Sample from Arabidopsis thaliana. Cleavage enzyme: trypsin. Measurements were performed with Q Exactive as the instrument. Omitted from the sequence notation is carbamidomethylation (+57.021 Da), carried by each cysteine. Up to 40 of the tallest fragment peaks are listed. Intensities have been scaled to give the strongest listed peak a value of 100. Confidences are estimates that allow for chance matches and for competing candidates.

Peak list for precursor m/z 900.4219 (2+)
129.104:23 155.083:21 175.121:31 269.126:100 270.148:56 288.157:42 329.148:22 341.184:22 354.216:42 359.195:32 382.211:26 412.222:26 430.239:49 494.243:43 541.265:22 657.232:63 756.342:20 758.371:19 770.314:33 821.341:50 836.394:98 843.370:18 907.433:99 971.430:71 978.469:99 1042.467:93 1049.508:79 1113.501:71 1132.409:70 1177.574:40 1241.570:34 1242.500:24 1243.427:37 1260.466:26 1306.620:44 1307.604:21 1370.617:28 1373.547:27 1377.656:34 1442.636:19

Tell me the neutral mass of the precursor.
Mass (neutral) 1798.829 Da, computed as (m/z − 1.00728) × 2.

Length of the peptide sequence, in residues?
The peptide has 18 residues.

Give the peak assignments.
[(175.121, "y1"), (494.243, "y4"), (756.342, "y6"), (843.370, "y7"), (971.430, "y9"), (1042.467, "y10"), (1113.501, "y11"), (1241.570, "y12"), (1370.617, "y13"), (288.157, "b3"), (359.195, "b4"), (430.239, "b5"), (758.371, "b8"), (836.394, "y8-64"), (907.433, "y9-64"), (978.469, "y10-64"), (1049.508, "y11-64"), (1177.574, "y12-64"), (1377.656, "y14-64"), (270.148, "b3-18"), (341.184, "b4-18"), (412.222, "b5-18"), (541.265, "b6-18"), (329.148, "int AEQ")]

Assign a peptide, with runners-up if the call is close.
- SSLAAEQAAAGSFDTAM(ox)R, very strong, 99%